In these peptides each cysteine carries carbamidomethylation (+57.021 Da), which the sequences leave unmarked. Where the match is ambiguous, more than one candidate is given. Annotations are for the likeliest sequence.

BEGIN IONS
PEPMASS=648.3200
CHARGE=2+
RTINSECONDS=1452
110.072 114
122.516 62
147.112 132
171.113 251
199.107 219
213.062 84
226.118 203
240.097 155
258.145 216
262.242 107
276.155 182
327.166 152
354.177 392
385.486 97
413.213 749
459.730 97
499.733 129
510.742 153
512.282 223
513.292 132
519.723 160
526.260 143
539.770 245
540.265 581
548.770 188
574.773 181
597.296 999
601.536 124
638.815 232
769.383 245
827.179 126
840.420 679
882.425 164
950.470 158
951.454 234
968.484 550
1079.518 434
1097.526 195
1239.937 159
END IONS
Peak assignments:
* 597.296 = y10^2
* 413.213 = y3
* 840.420 = y7
* 968.484 = y8
* 1079.518 = y9-NH3
* 354.177 = internal-PQQ
* 171.113 = a2
* 769.383 = y6
* 539.770 = y9-H2O^2
* 951.454 = y8-NH3
* 638.815 = prec-H2O^2
* 512.282 = y4
* 199.107 = b2
* 258.145 = y2-H2O
* 226.118 = internal-PQ
* 548.770 = y9^2
* 276.155 = y2
* 574.773 = b10^2
* 882.425 = b8
* 950.470 = y8-H2O
* 327.166 = b3
* 526.260 = b5
* 147.112 = y1
* 110.072 = immonium H
Putative IDs:
1) TPQQAQEVHEK with an M+1 precursor, 0.90
Share of listed intensity explained: 76%
Cleavages seen: 9 of 10
From protein: Triosephosphate isomerase (TPI1, P60174)
Position in protein: 178-188
Order not fixed by the main ion series: Q6-E7

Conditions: Source organism: Homo sapiens. Fragmented using HCD.